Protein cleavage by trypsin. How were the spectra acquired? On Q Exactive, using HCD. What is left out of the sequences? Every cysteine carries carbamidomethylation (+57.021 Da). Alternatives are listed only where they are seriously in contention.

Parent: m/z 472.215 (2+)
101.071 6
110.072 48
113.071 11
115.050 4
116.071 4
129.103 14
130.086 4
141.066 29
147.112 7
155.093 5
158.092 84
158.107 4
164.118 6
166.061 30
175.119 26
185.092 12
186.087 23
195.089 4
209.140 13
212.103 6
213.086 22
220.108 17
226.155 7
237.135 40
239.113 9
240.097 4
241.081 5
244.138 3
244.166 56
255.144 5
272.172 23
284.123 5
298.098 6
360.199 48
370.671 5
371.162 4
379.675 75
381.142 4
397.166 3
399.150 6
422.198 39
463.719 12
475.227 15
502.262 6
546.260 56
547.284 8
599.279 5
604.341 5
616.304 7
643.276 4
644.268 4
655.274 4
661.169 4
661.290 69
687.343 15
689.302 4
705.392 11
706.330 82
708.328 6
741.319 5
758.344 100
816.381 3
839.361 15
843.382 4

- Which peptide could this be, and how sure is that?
  NAPDADGQR
Assignment confidence: 0.99

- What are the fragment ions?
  {"101.071": "Imm-Q", "158.092": "a(2)+", "175.119": "y(1)+", "185.092": "internal PD-CO", "186.087": "b(2)+", "213.086": "internal PD", "255.144": "a(3)+", "284.123": "internal APD", "360.199": "y(3)+", "370.671": "y(7)-H2O++", "371.162": "y(7)-NH3++", "379.675": "y(7)++", "381.142": "b(4)-NH3+", "399.150": "internal PDAD", "475.227": "y(4)+", "546.260": "y(5)+", "643.276": "y(6)-H2O+", "644.268": "y(6)-NH3+", "661.290": "y(6)+", "741.319": "y(7)-NH3+", "758.344": "y(7)+"}

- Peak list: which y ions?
  y1, y3, y4, y5, y6 and y7.

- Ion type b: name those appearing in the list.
  b2.

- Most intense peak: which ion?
  Peak m/z 758.344 -> y(7)+: the last 7 residues (PDADGQR), charge 1+.

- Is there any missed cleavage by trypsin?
  The peptide contains none.